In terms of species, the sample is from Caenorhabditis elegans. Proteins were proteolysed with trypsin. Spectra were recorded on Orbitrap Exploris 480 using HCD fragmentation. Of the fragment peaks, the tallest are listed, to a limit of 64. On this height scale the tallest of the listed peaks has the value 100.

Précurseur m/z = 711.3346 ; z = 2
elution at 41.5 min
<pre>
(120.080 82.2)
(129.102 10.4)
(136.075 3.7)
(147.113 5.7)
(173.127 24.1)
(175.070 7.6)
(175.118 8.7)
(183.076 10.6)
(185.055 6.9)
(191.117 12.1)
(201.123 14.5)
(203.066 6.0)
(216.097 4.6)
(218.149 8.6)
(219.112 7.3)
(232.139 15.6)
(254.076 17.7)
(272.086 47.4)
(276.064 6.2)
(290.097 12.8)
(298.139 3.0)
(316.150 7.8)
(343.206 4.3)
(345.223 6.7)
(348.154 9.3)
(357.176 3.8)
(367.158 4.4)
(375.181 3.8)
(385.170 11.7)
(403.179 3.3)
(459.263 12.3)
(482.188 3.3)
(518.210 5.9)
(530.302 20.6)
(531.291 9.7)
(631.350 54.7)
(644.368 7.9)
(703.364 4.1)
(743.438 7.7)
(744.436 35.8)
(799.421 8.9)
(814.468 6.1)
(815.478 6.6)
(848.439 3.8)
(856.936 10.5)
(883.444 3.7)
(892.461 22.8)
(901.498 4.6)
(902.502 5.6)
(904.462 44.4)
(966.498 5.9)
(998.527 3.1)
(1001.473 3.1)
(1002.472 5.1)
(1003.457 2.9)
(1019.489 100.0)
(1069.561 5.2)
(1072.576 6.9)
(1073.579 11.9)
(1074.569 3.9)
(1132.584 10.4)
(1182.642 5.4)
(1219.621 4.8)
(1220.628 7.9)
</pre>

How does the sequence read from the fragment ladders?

With m/z 711.3346 and charge 2+, the precursor has a neutral mass of 1420.655 Da.

For the y series, read from the C-terminus and start from water plus a proton (19.018):
y1 175.118: +156.100 = R
y2 232.139: +57.021 = G
y3 345.223: +113.084 = L/I
y4 459.263: +114.040 = N
y5 530.302: +71.039 = A
y6 631.350: +101.048 = T
y7 744.436: +113.086 = L/I
y8 904.462: +160.026 = C(+57.02)
y9 1019.489: +115.027 = D
MH+ exceeds the last y ion by 402.17, corresponding to a gap of unknown composition

Reading from the N-terminal end, the b series starts at a proton (1.007):
b2 203.066: +202.059 = a gap that fits A + M, or D + S (order open)
b3 290.097: +87.031 = S
b4 403.179: +113.082 = L/I
b5 518.210: +115.031 = D

Sequence with mass gaps: [202.059 Da]SLDC[Carbamidomethyl]LTANLGR. L is written for L/I.

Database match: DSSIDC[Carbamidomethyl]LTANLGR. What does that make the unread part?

202.059 = DS (calculated 202.059)
Whole peptide: calculated 1420.662 Da, measured 1420.655.

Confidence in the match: 99%
Fragment assignments: 173.13 -> internal SI-CO | 175.07 -> a2+ | 175.12 -> y1+ | 185.06 -> b2-H2O+ | 201.12 -> internal SI | 203.07 -> b2+ | 232.14 -> y2+ | 272.09 -> b3-H2O+ | 276.06 -> internal DC[Carbamidomethyl] | 290.10 -> b3+ | 298.14 -> internal SID-H2O | 316.15 -> internal SID | 345.22 -> y3+ | 385.17 -> b4-H2O+ | 403.18 -> b4+ | 459.26 -> y4+ | 518.21 -> b5+ | 530.30 -> y5+ | 631.35 -> y6+ | 744.44 -> y7+ | 904.46 -> y8+ | 1001.47 -> y9-H2O+ | 1002.47 -> y9-NH3+ | 1019.49 -> y9+